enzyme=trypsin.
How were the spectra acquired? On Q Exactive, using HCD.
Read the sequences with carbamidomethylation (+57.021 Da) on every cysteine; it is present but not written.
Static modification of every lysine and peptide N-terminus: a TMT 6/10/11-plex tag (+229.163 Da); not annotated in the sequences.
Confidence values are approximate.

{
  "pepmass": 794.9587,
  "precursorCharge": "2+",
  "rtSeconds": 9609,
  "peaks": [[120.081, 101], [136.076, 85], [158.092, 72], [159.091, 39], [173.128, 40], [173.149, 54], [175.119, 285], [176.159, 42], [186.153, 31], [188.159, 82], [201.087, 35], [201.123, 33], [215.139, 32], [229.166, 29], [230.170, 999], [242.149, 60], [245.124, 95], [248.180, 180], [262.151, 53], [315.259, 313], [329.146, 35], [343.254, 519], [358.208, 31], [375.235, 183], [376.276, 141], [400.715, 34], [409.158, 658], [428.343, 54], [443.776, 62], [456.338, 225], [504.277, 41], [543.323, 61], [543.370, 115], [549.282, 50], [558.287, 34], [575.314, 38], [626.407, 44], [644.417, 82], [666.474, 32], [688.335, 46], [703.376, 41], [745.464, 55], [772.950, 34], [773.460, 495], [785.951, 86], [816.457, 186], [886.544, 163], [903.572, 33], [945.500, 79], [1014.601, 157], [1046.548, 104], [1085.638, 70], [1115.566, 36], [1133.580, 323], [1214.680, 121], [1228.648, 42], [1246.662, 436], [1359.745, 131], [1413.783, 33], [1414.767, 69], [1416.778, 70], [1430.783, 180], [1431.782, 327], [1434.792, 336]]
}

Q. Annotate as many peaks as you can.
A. [(175.119, "y1"), (262.151, "y2"), (375.235, "y3"), (504.277, "y4"), (575.314, "y5"), (703.376, "y6"), (816.457, "y7"), (945.500, "y8"), (1046.548, "y9"), (1133.580, "y10"), (1246.662, "y11"), (343.254, "b1"), (456.338, "b2"), (543.370, "b3"), (644.417, "b4"), (773.460, "b5"), (886.544, "b6"), (1014.601, "b7"), (1085.638, "b8"), (1214.680, "b9"), (158.092, "y1-NH3"), (245.124, "y2-NH3"), (358.208, "y3-NH3"), (558.287, "y5-NH3"), (1115.566, "y10-H2O"), (1228.648, "y11-H2O"), (626.407, "b4-H2O"), (315.259, "a1"), (428.343, "a2"), (745.464, "a5"), (785.951, "p-H2O^2"), (173.128, "int. LS-CO"), (201.087, "int. AE"), (201.123, "int. LS"), (242.149, "int. LQ"), (329.146, "int. QAE"), (230.170, "intact tag")]

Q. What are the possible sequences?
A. LLSTELQAELSR (0.99)

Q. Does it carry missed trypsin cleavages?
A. No.

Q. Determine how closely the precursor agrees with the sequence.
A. Expected m/z 794.9590; deviation -0.4 ppm.